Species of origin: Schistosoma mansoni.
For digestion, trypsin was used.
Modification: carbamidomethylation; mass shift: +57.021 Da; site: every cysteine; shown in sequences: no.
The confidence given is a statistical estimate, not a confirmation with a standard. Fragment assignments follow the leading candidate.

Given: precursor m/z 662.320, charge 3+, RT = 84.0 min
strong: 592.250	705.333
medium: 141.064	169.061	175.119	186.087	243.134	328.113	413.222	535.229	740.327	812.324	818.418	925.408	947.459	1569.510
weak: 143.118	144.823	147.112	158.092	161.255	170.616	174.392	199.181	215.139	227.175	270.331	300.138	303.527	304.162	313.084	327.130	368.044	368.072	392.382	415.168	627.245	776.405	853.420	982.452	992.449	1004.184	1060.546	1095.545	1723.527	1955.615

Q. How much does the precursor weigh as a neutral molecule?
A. The value is 1983.938 Da, the product of (m/z − 1.00728) and 3.

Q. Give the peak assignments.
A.
y1: 175.119
y2: 304.162
y4: 535.229
y5: 592.250
y6: 705.333
y7: 818.418
y8: 947.459
y9: 1060.546
b2: 186.087
b8: 812.324
b9: 925.408
b2-NH3: 169.061
a2: 158.092
internal LL-CO: 199.181
internal LE-CO: 215.139
internal LL: 227.175
internal LE: 243.134
internal PMA: 300.138
internal NPD: 327.130
internal PDD: 328.113
internal PMAL: 413.222
internal PDDPMA: 627.245

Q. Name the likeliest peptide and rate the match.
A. ANPDDPMALLELIGACER
Assignment confidence: 0.99